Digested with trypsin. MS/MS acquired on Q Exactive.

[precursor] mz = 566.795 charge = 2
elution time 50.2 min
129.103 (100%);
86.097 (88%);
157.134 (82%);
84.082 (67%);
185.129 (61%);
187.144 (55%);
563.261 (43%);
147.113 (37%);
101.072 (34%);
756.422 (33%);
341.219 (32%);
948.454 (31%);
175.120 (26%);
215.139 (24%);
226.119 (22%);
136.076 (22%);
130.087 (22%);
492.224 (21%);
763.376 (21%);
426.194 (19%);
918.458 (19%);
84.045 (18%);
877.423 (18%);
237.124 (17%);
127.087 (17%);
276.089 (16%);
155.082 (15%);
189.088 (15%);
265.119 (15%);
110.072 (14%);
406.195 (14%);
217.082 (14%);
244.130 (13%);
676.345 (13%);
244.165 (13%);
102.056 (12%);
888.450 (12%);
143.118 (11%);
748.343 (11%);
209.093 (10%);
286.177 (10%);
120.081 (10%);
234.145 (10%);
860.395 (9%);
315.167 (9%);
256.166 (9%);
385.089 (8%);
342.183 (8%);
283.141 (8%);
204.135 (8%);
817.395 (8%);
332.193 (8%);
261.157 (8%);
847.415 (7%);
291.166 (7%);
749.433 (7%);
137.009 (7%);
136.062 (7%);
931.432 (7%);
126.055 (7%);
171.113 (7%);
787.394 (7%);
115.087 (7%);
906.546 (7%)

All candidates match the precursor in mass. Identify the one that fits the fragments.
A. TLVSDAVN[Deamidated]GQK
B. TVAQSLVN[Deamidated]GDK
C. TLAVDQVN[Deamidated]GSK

Answer C: TLAVDQVN[Deamidated]GSK.

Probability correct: 0.98
Marked peaks:
mz,ion
84.045,Imm-Q-NH3
84.082,Imm-K-NH3
86.097,Imm-L/I
101.072,Imm-Q
129.103,y(1)-H2O
130.087,y(1)-NH3
147.113,y(1)
187.144,a(2)
215.139,b(2)
234.145,y(2)
244.130,y(5)-H2O++
286.177,b(3)
291.166,y(3)
406.195,y(4)
748.343,y(7)
847.415,y(8)
918.458,y(9)